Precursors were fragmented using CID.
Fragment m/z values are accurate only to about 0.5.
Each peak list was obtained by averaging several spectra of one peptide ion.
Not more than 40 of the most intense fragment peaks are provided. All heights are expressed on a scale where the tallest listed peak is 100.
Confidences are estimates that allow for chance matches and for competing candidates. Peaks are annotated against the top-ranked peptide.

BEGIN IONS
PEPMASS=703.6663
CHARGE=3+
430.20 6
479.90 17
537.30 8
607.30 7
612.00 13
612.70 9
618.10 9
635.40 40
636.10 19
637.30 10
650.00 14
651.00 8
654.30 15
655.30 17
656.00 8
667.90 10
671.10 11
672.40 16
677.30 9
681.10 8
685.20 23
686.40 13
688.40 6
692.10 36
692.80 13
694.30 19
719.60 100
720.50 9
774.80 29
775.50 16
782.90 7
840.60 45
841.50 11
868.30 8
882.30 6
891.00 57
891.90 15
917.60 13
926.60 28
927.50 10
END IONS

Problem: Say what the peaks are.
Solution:
430.20: b5
479.90: y8(2+) or y13(3+)
537.30: y9(2+)
607.30: y5
635.40: y11(2+)
654.30: b7-18
655.30: b7-17
671.10: y12(2+)
672.40: b7
694.30: b14(2+)
719.60: y13(2+)
840.60: y15(2+)
891.00: y16(2+)
926.60: y17(2+)

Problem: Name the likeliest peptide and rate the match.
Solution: {"SGLATNQPAPVDVHDSSEER": "high"}